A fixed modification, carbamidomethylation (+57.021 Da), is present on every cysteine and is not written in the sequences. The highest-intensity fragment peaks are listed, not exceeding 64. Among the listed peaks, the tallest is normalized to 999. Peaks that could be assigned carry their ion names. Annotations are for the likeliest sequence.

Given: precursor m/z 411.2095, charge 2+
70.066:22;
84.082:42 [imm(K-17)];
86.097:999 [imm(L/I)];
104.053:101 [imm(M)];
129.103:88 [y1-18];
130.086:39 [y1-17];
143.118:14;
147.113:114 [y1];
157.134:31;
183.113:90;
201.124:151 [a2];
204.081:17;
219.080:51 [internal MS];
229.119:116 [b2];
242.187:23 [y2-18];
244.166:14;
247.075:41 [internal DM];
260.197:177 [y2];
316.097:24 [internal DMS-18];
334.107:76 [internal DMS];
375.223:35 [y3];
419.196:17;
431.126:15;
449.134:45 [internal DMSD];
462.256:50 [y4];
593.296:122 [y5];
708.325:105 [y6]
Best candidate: LDMSDLK 99%
Modifications: none
Molecular formula: C34H60N8O13S
Backbone bonds with an ion: 6 of 6
Precursor neutral mass: 820.404 Da
Stretches of unproven order: none

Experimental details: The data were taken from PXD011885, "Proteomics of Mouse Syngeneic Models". The sample under study is from Mus musculus. Experimental condition: strain: F9; tumor type: teratocarcinoma; extract: membrane-enriched fraction. Cleaved with trypsin. Which instrument and fragmentation? Q Exactive and HCD.